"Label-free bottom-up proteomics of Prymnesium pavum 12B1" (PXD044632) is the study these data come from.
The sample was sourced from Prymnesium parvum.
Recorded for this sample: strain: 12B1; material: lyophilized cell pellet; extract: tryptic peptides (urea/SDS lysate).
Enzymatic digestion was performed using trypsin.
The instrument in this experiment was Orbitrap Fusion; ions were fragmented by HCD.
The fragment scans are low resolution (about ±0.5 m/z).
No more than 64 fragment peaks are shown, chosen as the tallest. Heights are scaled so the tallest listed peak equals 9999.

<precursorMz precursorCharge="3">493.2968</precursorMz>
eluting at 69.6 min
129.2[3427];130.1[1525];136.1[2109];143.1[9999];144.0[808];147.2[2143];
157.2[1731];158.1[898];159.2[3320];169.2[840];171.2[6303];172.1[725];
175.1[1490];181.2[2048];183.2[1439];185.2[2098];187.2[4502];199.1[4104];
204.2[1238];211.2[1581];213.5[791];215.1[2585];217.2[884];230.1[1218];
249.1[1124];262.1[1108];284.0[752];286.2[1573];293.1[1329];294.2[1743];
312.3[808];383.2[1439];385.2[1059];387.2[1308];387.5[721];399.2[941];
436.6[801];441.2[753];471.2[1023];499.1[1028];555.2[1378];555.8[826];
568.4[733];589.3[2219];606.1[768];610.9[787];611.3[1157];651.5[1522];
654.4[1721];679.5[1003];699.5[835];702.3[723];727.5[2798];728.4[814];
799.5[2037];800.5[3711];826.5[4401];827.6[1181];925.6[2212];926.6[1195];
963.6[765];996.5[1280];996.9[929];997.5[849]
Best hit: GLPTIAVVGRPNVGK
Confidence in the match: confident
Elemental formula: C66H116N20O18
Bonds covered: 9 of 14
Protein's organism: Prymnesium parvum
Precursor neutral mass: 1476.869 Da
Explained peaks:
129.2[3427] <y1-H2O>;130.1[1525] <n/a>;136.1[2109] <n/a>;143.1[9999] <a2>;144.0[808] <n/a>;147.2[2143] <y1>;
157.2[1731] <n/a>;158.1[898] <n/a>;159.2[3320] <n/a>;169.2[840] <n/a>;171.2[6303] <b2>;172.1[725] <n/a>;
175.1[1490] <n/a>;181.2[2048] <n/a>;183.2[1439] <n/a>;185.2[2098] <n/a>;187.2[4502] <y2-NH3>;199.1[4104] <n/a>;
204.2[1238] <y2>;211.2[1581] <n/a>;213.5[791] <n/a>;215.1[2585] <n/a>;217.2[884] <n/a>;230.1[1218] <n/a>;
249.1[1124] <n/a>;262.1[1108] <n/a>;284.0[752] <n/a>;286.2[1573] <y3-NH3>;293.1[1329] <n/a>;294.2[1743] <n/a>;
312.3[808] <n/a>;383.2[1439] <n/a>;385.2[1059] <n/a>;387.2[1308] <n/a>;387.5[721] <n/a>;399.2[941] <n/a>;
436.6[801] <n/a>;441.2[753] <n/a>;471.2[1023] <n/a>;499.1[1028] <y10^2>;555.2[1378] <y11^2>;555.8[826] <n/a>;
568.4[733] <n/a>;589.3[2219] <n/a>;606.1[768] <y12^2>;610.9[787] <n/a>;611.3[1157] <n/a>;651.5[1522] <n/a>;
654.4[1721] <y13^2>;679.5[1003] <n/a>;699.5[835] <n/a>;702.3[723] <n/a>;727.5[2798] <y7>;728.4[814] <y7+i>;
799.5[2037] <n/a>;800.5[3711] <n/a>;826.5[4401] <y8>;827.6[1181] <y8+i>;925.6[2212] <y9>;926.6[1195] <y9+i>;
963.6[765] <n/a>;996.5[1280] <y10>;996.9[929] <n/a>;997.5[849] <n/a>